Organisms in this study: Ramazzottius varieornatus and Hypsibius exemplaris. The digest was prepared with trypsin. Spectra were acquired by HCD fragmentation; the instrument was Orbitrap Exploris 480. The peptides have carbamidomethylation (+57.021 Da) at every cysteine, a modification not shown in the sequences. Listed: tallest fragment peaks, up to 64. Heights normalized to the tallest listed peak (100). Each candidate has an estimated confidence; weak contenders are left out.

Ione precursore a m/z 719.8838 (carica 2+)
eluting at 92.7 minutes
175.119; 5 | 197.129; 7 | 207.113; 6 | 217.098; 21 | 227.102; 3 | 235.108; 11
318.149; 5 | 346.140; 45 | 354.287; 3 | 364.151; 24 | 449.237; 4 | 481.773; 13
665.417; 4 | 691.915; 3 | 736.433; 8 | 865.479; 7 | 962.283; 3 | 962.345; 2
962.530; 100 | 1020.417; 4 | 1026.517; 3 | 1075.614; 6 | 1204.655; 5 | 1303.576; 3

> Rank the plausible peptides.
1) FSEIPEATIYLR | very high, 99%

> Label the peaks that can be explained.
175.119 y1, 207.113 a2, 217.098 b2-H2O, 227.102 int PE, 235.108 b2, 346.140 b3-H2O, 364.151 b3, 449.237 int ATIY, 481.773 y8++, 736.433 y6, 865.479 y7, 962.530 y8, 1075.614 y9, 1204.655 y10

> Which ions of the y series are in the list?
y1, y6, y7, y8, y9 and y10.